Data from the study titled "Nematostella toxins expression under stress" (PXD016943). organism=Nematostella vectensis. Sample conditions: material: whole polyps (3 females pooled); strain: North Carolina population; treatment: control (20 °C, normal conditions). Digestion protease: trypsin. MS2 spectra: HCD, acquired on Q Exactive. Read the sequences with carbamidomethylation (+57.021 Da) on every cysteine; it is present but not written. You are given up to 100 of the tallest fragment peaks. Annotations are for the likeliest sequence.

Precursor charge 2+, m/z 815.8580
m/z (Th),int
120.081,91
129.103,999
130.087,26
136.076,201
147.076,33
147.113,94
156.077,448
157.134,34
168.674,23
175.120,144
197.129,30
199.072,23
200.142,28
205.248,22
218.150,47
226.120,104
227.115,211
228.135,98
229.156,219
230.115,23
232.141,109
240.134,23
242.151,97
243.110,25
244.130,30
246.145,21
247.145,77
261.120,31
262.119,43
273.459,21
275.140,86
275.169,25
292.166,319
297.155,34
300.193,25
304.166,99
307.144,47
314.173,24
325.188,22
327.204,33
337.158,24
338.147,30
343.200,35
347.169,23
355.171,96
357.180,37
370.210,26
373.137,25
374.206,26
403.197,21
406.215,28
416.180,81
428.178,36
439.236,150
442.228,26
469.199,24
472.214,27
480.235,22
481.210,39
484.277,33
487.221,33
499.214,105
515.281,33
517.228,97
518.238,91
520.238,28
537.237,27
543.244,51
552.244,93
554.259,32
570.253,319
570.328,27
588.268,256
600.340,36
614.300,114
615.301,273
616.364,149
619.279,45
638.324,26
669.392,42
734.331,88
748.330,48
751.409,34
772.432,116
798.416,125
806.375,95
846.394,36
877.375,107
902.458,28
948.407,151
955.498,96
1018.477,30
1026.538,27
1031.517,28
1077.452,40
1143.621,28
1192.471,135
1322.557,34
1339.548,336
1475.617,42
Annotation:
- 156.077: y1
- 1339.548: y11
- 292.166: b2
- 227.115: y2
- 136.076: imm Y
- 948.407: y8
- 439.236: b3
- 1192.471: y10
- 877.375: y7
- 355.171: y3
- 120.081: imm F
- 518.238: y4
- 734.331: y12^2
- 275.140: b2-NH3
- 748.330: y6
- 619.279: y5
- 1475.617: b12
- 1077.452: y9
- 554.259: b4
- 338.147: y3-NH3
- 520.238: KFDE internal
- 537.237: b4-NH3
Possible identities:
1. YKFDEAEETYQAH, high
Modified residues: none; Explained intensity: 33%; From protein: Elongation factor 1-delta (NEMVEDRAFT_v1g219557, A7SYL3); Organism: Nematostella vectensis; Precursor neutral mass: 1629.701 Da; Stretches of unproven order: none